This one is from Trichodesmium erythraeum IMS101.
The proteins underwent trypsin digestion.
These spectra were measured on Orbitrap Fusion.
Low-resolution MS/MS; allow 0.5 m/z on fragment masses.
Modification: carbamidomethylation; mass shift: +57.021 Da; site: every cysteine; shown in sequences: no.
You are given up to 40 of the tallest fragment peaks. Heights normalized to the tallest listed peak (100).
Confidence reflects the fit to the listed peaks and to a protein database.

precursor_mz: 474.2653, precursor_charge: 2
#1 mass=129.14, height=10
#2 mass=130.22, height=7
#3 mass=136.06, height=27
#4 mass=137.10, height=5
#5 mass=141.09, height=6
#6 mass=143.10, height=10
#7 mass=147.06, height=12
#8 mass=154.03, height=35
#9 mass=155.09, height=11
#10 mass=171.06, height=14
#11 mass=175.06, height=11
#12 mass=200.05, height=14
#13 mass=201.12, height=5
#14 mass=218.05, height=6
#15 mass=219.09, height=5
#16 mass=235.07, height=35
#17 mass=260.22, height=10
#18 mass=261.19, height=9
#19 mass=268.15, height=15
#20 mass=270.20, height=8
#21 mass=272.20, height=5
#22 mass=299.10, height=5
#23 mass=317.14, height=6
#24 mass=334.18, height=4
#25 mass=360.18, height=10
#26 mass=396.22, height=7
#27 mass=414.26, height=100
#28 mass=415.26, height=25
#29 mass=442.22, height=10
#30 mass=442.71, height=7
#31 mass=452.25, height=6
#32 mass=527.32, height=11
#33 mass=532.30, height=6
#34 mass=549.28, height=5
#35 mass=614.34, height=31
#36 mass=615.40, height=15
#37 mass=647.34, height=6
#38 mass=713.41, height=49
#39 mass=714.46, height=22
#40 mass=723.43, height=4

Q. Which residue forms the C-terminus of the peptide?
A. Lysine (K)

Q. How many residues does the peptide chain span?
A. Peptide length = 9 residues.

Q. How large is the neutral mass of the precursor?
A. 946.516 Da, calculated as (m/z − 1.00728) × 2.

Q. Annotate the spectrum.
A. 147.06 = y1; 260.22 = y2; 317.14 = y3; 414.26 = y4; 527.32 = y5; 614.34 = y6; 713.41 = y7; 235.07 = b2; 334.18 = b3; 129.14 = y1-H2O; 396.22 = y4-H2O; 218.05 = b2-NH3; 415.26 = y4 isotope; 615.40 = y6 isotope; 714.46 = y7 isotope

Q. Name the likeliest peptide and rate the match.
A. SM(+15.99)VSLPGLK (confidence 99%)

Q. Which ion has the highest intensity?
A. The ion at m/z 414.26 is y4, corresponding to the last 4 residues (PGLK), charge 1+.

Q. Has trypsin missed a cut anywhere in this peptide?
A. Count: 0.

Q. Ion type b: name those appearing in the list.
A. b2 and b3.